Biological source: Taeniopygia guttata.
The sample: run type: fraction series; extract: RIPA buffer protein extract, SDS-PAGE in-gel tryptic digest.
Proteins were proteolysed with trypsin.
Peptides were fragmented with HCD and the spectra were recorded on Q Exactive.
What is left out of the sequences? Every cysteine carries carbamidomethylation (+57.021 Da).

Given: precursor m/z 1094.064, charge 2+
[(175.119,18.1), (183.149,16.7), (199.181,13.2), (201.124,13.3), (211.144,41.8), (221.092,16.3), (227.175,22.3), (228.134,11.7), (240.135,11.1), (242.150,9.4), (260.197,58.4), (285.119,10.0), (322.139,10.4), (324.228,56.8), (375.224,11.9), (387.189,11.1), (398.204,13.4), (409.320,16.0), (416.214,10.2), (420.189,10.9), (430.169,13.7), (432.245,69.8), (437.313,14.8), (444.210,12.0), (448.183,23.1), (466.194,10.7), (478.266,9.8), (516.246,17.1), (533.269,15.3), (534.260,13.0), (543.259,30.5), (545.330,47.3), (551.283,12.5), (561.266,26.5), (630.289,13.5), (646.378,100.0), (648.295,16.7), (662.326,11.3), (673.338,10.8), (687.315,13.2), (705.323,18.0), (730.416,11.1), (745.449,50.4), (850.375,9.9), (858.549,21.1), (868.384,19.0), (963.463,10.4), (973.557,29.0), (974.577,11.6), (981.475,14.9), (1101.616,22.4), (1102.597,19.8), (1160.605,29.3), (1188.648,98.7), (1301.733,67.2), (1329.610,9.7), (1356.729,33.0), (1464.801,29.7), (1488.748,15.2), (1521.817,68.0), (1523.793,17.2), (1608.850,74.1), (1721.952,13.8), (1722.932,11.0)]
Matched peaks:
260.197 y(2) +LK
375.224 y(3) +D
432.245 y(4) +G
545.330 y(5) +L
646.378 y(6) +T
745.449 y(7) +V
973.557 y(9) +DI
1101.616 y(10) +Q
1188.648 y(11) +S
1301.733 y(12) +L
1464.801 y(13) +Y
1521.817 y(14) +G
1608.850 y(15) +S
221.092 b(2) +YG
322.139 b(3) +T
466.194 b(5) +GS
448.183 b(5)-H2O
561.266 b(6)-H2O
648.295 b(7)-H2O
705.323 b(8)-H2O
868.384 b(9)-H2O
981.475 b(10)-H2O
201.124 internal SL
387.189 internal TLGD
444.210 internal LSQD
Match: YGTGSLSGYLSQDIVTLGDLK [0.99]
Molecular formula: C97H155N23O34
Calculated mass: 2186.1107 Da
Intensity explained: 59%
Cleavages seen: 16 of 20
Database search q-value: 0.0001
Source protein: Cathepsin D (CTSD, A0A674HIU5)
Protein positions: 139-159
Neutral mass: 2186.113 Da
Order taken from the database: Y1-G2, G4-S5, D13-I14, L20-K21